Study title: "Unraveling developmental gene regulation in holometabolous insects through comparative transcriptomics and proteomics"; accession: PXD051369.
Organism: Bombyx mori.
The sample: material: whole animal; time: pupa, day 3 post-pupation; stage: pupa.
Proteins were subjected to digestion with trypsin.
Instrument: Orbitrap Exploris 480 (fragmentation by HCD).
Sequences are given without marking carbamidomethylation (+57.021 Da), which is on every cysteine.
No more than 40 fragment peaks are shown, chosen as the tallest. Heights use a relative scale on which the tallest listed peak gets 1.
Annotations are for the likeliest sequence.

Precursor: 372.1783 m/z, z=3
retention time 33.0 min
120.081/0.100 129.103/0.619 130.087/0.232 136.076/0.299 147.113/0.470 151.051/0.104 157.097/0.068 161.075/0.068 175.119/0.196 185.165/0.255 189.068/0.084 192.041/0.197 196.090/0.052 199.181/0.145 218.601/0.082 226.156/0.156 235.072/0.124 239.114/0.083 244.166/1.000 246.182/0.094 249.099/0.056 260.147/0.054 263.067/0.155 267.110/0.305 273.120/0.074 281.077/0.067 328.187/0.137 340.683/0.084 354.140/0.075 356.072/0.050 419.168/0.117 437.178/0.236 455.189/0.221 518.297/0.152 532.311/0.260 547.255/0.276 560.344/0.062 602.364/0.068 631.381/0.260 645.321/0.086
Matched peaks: 147.113 y1 +K | 244.166 y2 +P | 547.255 y5 +GMD | 267.110 b2 +HE | 354.140 b3 +S | 455.189 b4 +T | 129.103 y1-H2O | 130.087 y1-NH3 | 226.156 y2-H2O | 249.099 b2-H2O | 437.178 b4-H2O | 239.114 a2 | 161.075 internal GM-CO | 189.068 internal GM
ID: HESTLGMDPK
P(correct): 99%
Mods: none | Calculated mass: 1113.5125 Da | Mass error: +0.5 ppm | Matched intensity: 54% | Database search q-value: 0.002 | Organism: Bombyx mori | Measured neutral mass: 1113.513 Da